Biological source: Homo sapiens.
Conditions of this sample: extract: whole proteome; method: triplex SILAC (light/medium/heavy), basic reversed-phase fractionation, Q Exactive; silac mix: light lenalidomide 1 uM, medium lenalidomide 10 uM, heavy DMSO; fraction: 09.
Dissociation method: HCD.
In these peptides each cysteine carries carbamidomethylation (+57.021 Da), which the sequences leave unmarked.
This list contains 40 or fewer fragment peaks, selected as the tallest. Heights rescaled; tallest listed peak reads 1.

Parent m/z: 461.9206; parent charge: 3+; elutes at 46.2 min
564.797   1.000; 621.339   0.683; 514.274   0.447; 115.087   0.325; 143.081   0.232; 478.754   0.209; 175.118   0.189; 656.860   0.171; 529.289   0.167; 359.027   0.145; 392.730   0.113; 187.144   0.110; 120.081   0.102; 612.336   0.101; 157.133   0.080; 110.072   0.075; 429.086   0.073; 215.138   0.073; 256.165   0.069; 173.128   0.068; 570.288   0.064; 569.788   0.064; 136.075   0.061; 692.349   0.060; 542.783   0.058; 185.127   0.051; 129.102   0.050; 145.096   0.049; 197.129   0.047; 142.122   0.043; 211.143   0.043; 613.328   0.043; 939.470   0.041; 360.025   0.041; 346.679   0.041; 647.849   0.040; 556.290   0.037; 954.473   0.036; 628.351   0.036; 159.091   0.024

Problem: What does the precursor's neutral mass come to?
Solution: 1382.740 Da = 3 × (m/z − 1.00728).

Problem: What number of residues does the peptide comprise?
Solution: 13 residues.

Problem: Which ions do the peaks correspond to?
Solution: y1 (175.118); y4 (529.289); y5 (628.351); y6 2+ (392.730); y8 2+ (478.754); y9 2+ (514.274); y10 2+ (564.797); y11 2+ (621.339); y12 2+ (656.860); b2 (143.081); b3 (256.165); y8-NH3 (939.470); y10-NH3 2+ (556.290); y11-H2O 2+ (612.336); y12-H2O 2+ (647.849); a2 (115.087); internal AL-CO (157.133); internal AL (185.127); internal LT-CO (187.144); internal VP (197.129); internal LT (215.138); imm W (159.091)

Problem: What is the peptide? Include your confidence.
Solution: AALTAGDRVPWAR
Match confidence: confident, 99%

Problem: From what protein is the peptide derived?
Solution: Carnitine O-palmitoyltransferase 1, liver isoform (CPT1A, P50416), residues 381 to 393.

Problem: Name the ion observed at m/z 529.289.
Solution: m/z 529.289: y4, the last 4 residues (PWAR), charge 1+.

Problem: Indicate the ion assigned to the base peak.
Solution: You are looking at y10 2+ at m/z 564.797, which corresponds to the last 10 residues (TAGDRVPWAR), charge 2+.

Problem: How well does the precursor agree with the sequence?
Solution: The theoretical value, m/z 461.9212, yields a relative error of -1.4 ppm.